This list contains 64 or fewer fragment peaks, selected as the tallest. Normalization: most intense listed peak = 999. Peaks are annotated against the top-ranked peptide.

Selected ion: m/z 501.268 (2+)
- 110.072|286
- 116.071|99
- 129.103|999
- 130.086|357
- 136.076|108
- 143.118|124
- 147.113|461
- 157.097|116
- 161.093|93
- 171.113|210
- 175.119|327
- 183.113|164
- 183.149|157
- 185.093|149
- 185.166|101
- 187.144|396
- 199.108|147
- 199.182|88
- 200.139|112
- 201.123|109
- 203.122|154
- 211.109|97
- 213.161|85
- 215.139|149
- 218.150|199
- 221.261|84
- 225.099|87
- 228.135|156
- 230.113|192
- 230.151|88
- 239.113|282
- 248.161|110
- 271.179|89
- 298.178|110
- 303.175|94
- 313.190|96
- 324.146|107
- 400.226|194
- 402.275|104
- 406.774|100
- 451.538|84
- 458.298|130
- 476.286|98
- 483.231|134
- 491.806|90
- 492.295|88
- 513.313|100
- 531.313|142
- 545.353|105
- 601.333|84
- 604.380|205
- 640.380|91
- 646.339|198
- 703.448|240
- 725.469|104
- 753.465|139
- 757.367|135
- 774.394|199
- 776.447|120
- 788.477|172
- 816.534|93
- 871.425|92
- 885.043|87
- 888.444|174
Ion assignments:
129.103 y1-H2O
130.086 y1-NH3
147.113 y1
200.139 a2
201.123 y2-NH3
211.109 b2-NH3
218.150 y2
228.135 b2
402.275 y4
531.313 y5
646.339 y6
757.367 y7-NH3
774.394 y7
871.425 y8-NH3
888.444 y8
Best candidate: LNQDEAIAK, probability 99%
Mods: none | Molecular formula: C42H72N12O16 | Theoretical neutral mass: 1000.5189 Da | Intensity explained: 34%

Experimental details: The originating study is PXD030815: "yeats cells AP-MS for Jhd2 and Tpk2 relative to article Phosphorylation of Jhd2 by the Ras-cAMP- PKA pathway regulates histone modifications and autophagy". Taxonomy: Saccharomyces cerevisiae. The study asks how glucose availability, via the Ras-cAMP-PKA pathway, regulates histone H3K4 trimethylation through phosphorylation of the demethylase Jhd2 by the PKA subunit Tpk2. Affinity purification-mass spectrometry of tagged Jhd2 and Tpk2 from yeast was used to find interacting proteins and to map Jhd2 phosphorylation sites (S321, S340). Sample conditions: material: affinity-purified protein complexes from cell lysate; medium: YPD rich medium; time: grown to OD600 1.0; extract: anti-FLAG or IgG bead affinity purification, on-bead trypsin digest. Digestion enzyme: trypsin. Spectra were recorded on Q Exactive HF using HCD fragmentation.